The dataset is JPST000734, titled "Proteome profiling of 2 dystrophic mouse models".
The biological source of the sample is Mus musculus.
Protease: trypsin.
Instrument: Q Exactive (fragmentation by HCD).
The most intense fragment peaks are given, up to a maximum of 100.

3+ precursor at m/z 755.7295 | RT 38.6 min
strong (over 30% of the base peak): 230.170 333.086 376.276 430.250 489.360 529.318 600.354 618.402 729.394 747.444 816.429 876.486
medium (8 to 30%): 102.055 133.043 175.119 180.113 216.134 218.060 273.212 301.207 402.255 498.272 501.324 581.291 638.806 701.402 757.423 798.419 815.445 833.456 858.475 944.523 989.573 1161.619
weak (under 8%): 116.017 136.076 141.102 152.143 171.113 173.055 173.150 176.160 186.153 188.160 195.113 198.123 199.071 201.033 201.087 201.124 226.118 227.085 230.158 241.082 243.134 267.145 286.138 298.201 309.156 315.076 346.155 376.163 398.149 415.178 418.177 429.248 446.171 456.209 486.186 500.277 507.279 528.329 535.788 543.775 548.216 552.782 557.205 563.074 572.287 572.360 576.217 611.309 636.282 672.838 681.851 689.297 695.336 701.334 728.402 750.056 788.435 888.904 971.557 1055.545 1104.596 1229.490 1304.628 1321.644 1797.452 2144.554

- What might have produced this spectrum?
  AEVAESK[+229.1629]C[+57.0215]GDLEEELK[+229.1629]
Certainty: 0.99
Lower-ranked matches: -

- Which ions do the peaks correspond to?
  102.055 [imm(E)], 133.043 [imm(C(cam))], 201.087 [b2], 230.170 [cleaved tag], 286.138 [internal GDL], 333.086 [internal C[+57.0215]GD], 376.276 [y1], 446.171 [internal C[+57.0215]GDL], 489.360 [y2], 543.775 [b8-H2O^2], 552.782 [b8^2], 572.287 [b9-H2O^2], 581.291 [b9^2], 618.402 [y3], 638.806 [b10^2], 747.444 [y4], 750.056 [p-NH3^3], 858.475 [y5-H2O], 876.486 [y5], 888.904 [b14^2], 944.523 [b7], 971.557 [y6-H2O], 989.573 [y6], 1104.596 [y7], 1161.619 [y8], 1304.628 [y9-NH3], 1321.644 [y9]

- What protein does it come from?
  Tropomyosin beta chain (Tpm2, P58774), residues 183 to 198.